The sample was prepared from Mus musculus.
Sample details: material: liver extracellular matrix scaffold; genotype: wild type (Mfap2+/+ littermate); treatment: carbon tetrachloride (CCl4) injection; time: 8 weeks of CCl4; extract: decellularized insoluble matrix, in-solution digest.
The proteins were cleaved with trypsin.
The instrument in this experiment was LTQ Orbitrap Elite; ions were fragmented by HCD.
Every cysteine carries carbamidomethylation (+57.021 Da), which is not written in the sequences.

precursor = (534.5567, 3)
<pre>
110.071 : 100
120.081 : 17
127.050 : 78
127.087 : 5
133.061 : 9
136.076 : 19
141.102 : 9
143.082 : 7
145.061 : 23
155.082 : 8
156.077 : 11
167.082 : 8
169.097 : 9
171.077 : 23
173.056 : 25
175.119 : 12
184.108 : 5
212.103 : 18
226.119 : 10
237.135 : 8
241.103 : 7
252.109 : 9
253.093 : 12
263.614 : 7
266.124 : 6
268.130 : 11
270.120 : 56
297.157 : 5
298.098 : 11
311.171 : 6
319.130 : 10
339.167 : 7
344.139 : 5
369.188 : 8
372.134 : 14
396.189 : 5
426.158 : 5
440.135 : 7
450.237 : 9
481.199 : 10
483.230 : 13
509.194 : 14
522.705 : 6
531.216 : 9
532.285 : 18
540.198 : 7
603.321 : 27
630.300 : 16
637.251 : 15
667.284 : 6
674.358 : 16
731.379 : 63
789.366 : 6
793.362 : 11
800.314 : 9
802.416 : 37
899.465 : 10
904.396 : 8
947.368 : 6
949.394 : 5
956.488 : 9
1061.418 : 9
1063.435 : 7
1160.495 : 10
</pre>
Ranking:
- GDPNCHQYFNVHN	0.99
PTMs: only the fixed ones
Monoisotopic mass: 1600.6477 Da
Cleavages seen: 7 of 12
From protein: Insulin-like growth factor-binding protein 1 (Igfbp1, P47876)
Residues: 260-272
Species: Mus musculus
Neutral mass: 1600.648 Da
Fragment ions:
<pre>
110.071 : 100 [immonium H]
120.081 : 17 [immonium F]
127.050 : 78 [y2-NH3²⁺]
127.087 : 5 [?]
133.061 : 9 [y1]
136.076 : 19 [immonium Y]
141.102 : 9 [?]
143.082 : 7 [?]
145.061 : 23 [a2]
155.082 : 8 [?]
156.077 : 11 [?]
167.082 : 8 [?]
169.097 : 9 [?]
171.077 : 23 [?]
173.056 : 25 [b2]
175.119 : 12 [?]
184.108 : 5 [int PN-CO]
212.103 : 18 [int PN]
226.119 : 10 [?]
237.135 : 8 [int VH]
241.103 : 7 [?]
252.109 : 9 [y2-H2O]
253.093 : 12 [y2-NH3]
263.614 : 7 [?]
266.124 : 6 [int HQ]
268.130 : 11 [?]
270.120 : 56 [y2]
297.157 : 5 [?]
298.098 : 11 [int CH]
311.171 : 6 [?]
319.130 : 10 [?]
339.167 : 7 [?]
344.139 : 5 [?]
369.188 : 8 [y3]
372.134 : 14 [int PNC]
396.189 : 5 [?]
426.158 : 5 [int CHQ]
440.135 : 7 [?]
450.237 : 9 [?]
481.199 : 10 [?]
483.230 : 13 [y4]
509.194 : 14 [int PNCH]
522.705 : 6 [?]
531.216 : 9 [?]
532.285 : 18 [?]
540.198 : 7 [int NCHQ]
603.321 : 27 [?]
630.300 : 16 [y5]
637.251 : 15 [int PNCHQ]
667.284 : 6 [?]
674.358 : 16 [?]
731.379 : 63 [?]
789.366 : 6 [?]
793.362 : 11 [y6]
800.314 : 9 [int PNCHQY]
802.416 : 37 [?]
899.465 : 10 [?]
904.396 : 8 [y7-NH3]
947.368 : 6 [?]
949.394 : 5 [?]
956.488 : 9 [?]
1061.418 : 9 [?]
1063.435 : 7 [?]
1160.495 : 10 [?]
</pre>